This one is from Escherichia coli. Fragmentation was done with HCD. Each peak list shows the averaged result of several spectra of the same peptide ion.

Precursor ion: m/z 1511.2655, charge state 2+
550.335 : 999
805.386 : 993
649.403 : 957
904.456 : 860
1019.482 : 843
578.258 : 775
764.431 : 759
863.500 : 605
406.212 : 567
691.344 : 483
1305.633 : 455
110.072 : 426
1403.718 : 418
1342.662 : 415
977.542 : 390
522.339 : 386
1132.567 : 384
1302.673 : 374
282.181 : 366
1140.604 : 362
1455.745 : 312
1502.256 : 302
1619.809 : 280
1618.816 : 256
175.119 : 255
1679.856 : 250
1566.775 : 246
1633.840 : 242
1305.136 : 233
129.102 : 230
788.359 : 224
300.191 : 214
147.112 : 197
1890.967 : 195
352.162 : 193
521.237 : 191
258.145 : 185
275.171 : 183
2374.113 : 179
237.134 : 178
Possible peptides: {"VSLIHVDVNYSDLYTGLIDVNLGDMQK": "99%"}
Calculated mass: 3020.5165 Da
Share of listed intensity explained: 95%
Protein match: Universal stress protein A (uspA, P0AED0)
Protein positions: 34-60
Order not shown by the fragments: V1-L3, S11-D12, G16-L17
Ions assigned: imm. H 110.072, y1-18 129.102, y1 147.112, int(HV) 237.134, y2-17 258.145, y2 275.171, b3-18 282.181, b3 300.191, int(HVD) 352.162, y3 406.212, y4 521.237, a5 522.339, b5 550.335, y5 578.258, b6 649.403, y6 691.344, b7 764.431, y7-17 788.359, y7 805.386, b8 863.500, y8 904.456, b9 977.542, y9 1019.482, y10 1132.567, b10 1140.604, y12 1302.673, y23(2+) 1305.136, y23(2+) M+1 1305.633, b12 1342.662, y13 1403.718, b13 1455.745, parent-18(2+) 1502.256, y14 1566.775, b14 1618.816, b14 M+1 1619.809, y15 1679.856